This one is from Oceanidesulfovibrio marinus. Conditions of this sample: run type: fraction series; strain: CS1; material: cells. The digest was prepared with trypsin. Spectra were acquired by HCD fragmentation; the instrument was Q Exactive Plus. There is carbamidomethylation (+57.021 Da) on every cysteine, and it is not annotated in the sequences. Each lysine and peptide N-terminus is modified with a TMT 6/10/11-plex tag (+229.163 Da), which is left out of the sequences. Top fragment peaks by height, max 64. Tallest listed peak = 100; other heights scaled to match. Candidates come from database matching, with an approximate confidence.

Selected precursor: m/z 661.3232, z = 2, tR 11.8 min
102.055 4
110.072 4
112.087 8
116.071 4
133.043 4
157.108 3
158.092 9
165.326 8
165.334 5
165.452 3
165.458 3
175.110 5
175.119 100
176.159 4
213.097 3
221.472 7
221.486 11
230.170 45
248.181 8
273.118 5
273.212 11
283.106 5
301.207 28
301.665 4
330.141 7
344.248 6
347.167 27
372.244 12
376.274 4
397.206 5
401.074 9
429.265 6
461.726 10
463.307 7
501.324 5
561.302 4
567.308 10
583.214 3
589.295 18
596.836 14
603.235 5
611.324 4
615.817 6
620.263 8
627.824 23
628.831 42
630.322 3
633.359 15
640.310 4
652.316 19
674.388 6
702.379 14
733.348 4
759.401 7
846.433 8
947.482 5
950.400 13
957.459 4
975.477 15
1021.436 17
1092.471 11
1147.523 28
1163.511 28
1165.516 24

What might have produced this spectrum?
AAGCIGSEGDR, 99%

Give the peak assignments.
{"y1": 175.119, "y3": 347.167, "y6": 620.263, "y7": 733.348, "y9": 950.400, "y10": 1021.436, "b1": 301.207, "b2": 372.244, "b3": 429.265, "b4": 589.295, "b5": 702.379, "b6": 759.401, "b7": 846.433, "b8": 975.477, "b10": 1147.523, "y1-H2O": 157.108, "y1-NH3": 158.092, "y2-NH3": 273.118, "y3-NH3": 330.141, "y6-NH3": 603.235, "b8-H2O": 957.459, "a1": 273.212, "a2": 344.248, "a4": 561.302, "a5": 674.388, "a8": 947.482, "precursor-H2O++": 652.316, "immonium E": 102.055, "immonium R-NH3": 112.087, "immonium C(cam)": 133.043, "tag ion": 230.170}